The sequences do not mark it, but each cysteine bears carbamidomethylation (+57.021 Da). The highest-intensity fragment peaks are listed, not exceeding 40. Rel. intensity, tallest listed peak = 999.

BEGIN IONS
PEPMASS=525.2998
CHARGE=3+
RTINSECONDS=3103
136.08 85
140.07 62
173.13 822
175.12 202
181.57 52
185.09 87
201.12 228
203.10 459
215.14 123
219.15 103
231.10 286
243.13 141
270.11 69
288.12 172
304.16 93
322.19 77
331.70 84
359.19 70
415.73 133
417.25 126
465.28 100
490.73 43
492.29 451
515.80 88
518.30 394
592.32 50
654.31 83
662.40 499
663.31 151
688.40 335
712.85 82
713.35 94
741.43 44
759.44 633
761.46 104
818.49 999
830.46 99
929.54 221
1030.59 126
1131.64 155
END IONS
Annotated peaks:
y1 +R	175.12
y2 +E	304.16
y3 +I	417.25
y4 +T	518.30
y5 +K[+42.0106]	688.40
y6 +A	759.44
y7 +K[+42.0106]	929.54
y7²⁺	465.28
y8 +T	1030.59
y8²⁺	515.80
y9 +T	1131.64
b2 +SI	201.12
y6-H2O	741.43
a2	173.13
int(TT-H2O)	185.09
int(TT)	203.10
int(TI)	215.14
int(ET)	231.10
int(IE)	243.13
Peptide call: SIIETTK[+42.0106]AK[+42.0106]TIER
Confidence in the match: probable, 90%
Other candidates: none close
Calculated monoisotopic mass: 1572.8723 Da
Precursor error: +3.4 ppm
Cleavages seen: 10 of 12
Protein match: Essential for maintenance of the cell wall protein 1 (EMW1, P42842)
Residues: 453-465
Organism: Saccharomyces cerevisiae
Order taken from the database: S1-I2, I3-E4

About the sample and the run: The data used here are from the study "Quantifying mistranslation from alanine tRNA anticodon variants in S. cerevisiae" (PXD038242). Source organism: Saccharomyces cerevisiae. Protein cleavage by trypsin. Spectra from Orbitrap Eclipse, fragmentation method HCD.